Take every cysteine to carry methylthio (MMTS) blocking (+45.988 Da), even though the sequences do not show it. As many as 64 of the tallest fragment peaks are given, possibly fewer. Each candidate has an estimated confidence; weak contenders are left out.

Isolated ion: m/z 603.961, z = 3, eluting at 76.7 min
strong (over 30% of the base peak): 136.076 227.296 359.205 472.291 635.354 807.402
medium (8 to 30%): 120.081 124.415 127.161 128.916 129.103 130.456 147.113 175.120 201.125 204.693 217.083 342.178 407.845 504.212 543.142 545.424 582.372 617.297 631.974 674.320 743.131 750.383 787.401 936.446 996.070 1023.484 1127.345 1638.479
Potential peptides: {"SPTM(+15.99)AIGISEGDYLPSR": "99%"}
Calculated monoisotopic mass: 1808.8615 Da
Bonds covered: 11 of 16
Neutral mass: 1808.861 Da
Order taken from the database: S1-A5, P15-S16
Explained peaks:
imm(Y): 136.08
y1: 175.12
IS internal: 201.13
SE internal: 217.08
y3-NH3: 342.18
y3: 359.21
y4: 472.29
b5: 504.21
b6: 617.30
y5: 635.35
b7: 674.32
y6: 750.38
b8: 787.40
y7: 807.40
y8: 936.45
y9: 1023.48

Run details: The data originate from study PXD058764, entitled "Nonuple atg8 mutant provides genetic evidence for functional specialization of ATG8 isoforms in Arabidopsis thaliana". Biological source: Arabidopsis thaliana. Experimental condition: strain: Col-0; material: seedlings, 7-day-old; extract: streptavidin pull-down of biotinylated proteins, on-bead trypsin digest. The sample was digested using trypsin. The instrument in this experiment was Orbitrap Exploris 480; ions were fragmented by HCD.